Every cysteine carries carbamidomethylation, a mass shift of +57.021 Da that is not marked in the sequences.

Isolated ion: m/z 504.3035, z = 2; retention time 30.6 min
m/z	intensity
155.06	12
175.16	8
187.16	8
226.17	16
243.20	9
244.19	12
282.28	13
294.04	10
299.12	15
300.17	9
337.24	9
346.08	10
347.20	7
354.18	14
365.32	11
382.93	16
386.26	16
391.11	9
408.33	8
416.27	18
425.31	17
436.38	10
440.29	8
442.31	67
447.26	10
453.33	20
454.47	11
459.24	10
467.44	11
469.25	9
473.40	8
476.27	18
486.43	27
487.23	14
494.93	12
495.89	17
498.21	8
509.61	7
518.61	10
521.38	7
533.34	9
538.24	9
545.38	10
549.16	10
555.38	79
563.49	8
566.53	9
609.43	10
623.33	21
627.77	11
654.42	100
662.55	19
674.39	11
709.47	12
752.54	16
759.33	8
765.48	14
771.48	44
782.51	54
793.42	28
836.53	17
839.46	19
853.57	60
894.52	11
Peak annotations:
* 175.16 = y1 +R
* 442.31 = y4 +PAV
* 555.38 = y5 +I
* 654.42 = y6 +V
* 782.51 = y7 +Q
* 853.57 = y8 +A
* 155.06 = b2 +GP
* 226.17 = b3 +A
* 354.18 = b4 +Q
* 453.33 = b5 +V
* 765.48 = y7-NH3
* 836.53 = y8-NH3
* 337.24 = b4-NH3
* 425.31 = y4-NH3 or a5
Candidate peptides:
#1 GPAQVIPAVR [near certain]
Chemical formula: C45H78N14O12
Monoisotopic mass: 1006.5924 Da
Precursor error: +0.1 ppm
Intensity explained: 43%
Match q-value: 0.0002
Measured neutral mass: 1006.592 Da
Order not fixed by the main ion series: G1-P2, P7-V9

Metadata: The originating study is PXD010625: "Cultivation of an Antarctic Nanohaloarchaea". The sample: run type: fraction series; organism: Candidatus Nanohaloarchaeum antarcticus with Halorubrum lacusprofundi (enrichment co-culture); material: cells (whole cell protein extract); extract: SDS-PAGE gel slice, in-gel trypsin digest; fraction: gel slice 95-175 kDa. The enzyme used for digestion was trypsin. Tandem mass spectra were obtained on Orbitrap Fusion Lumos. MS2 resolution: low (0.5 m/z tolerance).